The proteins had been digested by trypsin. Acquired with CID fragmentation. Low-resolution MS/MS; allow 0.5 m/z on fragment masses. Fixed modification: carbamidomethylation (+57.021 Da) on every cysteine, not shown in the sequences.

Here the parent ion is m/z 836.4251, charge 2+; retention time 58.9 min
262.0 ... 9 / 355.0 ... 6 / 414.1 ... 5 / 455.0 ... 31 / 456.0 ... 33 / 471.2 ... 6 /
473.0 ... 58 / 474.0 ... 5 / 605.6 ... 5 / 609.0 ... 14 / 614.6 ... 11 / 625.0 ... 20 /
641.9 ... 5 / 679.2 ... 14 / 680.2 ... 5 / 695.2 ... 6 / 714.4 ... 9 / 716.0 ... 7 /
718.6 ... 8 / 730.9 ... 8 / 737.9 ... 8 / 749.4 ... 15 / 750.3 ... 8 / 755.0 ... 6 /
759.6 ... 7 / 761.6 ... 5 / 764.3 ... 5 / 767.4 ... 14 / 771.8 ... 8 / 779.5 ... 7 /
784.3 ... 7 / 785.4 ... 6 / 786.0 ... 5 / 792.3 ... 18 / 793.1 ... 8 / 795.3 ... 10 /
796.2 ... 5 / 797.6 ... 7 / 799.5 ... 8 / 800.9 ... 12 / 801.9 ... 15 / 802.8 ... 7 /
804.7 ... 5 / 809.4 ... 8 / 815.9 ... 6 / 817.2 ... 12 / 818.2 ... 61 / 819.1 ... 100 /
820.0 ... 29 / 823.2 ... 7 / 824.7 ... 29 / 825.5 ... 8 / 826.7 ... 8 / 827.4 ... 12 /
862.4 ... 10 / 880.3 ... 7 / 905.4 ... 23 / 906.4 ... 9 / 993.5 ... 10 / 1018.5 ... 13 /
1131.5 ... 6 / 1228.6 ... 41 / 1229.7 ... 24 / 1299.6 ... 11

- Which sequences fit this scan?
  EDQAPLILIQDSDSK 0.99

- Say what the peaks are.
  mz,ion
1228.6,y11
1229.7,y11 13C
905.4,y8
792.3,y7
749.4,b7-18
679.2,y6
767.4,b7
1018.5,y9
827.4,prec-18^2
1299.6,y12
993.5,b9
862.4,b8-18
714.4,y13^2
906.4,y8 13C
793.1,y7 13C
750.3,b7-18 13C
771.8,y14^2
880.3,b8
355.0,b3-18
1131.5,y10
680.2,y6 13C

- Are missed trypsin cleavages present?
  The peptide contains none.

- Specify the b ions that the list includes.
  b7, b8 and b9.

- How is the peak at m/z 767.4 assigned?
  m/z 767.4 represents b7, namely the first 7 residues (EDQAPLI), charge 1+.